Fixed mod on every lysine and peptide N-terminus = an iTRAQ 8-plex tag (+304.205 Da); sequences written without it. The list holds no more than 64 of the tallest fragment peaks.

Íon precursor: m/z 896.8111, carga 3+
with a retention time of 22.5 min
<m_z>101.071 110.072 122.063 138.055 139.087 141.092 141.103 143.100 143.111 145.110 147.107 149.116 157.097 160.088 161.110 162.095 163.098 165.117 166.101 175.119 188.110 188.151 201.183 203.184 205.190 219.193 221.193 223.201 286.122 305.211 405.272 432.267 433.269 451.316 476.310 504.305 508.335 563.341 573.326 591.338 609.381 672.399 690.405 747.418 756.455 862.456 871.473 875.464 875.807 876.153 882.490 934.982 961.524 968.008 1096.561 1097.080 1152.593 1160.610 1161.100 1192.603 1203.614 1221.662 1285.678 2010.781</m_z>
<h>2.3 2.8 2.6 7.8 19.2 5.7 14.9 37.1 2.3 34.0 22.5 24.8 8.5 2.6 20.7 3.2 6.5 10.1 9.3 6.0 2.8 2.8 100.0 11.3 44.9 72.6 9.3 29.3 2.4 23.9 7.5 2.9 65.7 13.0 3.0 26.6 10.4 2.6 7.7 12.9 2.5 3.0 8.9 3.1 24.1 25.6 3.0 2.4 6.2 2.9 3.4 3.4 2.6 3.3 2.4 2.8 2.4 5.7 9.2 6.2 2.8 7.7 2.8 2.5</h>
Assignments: {"451.316": "y1 +K", "508.335": "y2 +G", "609.381": "y3 +T", "756.455": "y4 +F", "871.473": "y5 +D", "1285.678": "y9", "433.269": "b1 +Q", "504.305": "b2 +A", "591.338": "b3 +S", "690.405": "b4 +V", "747.418": "b5 +G", "862.456": "b6 +D", "961.524": "b7 +V", "573.326": "b3-H2O", "672.399": "b4-H2O", "405.272": "a1", "476.310": "a2", "563.341": "a3", "101.071": "immonium Q", "305.211": "cleaved tag"}
Ranked matches: {"QASVGDVNTARPGM[Oxidation]LDFTGK": "near certain, 98%"}
Modified residues: oxidation on M14 | Error: -1.8 ppm | Explained intensity: 30% | Cleavages seen: 13 of 19

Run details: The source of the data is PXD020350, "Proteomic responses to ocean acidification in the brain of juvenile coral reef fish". Taxon: Acanthochromis polyacanthus. Conditions of this sample: material: whole brain; time: juvenile, 5 weeks old; extract: protein, tryptic peptides, SCX fractionated; mixed channels: control and elevated CO2 (short-term, long-term, inter-generational) for sensitive and tolerant parental phenotypes. For digestion, trypsin was used. Spectrometer: Q Exactive HF.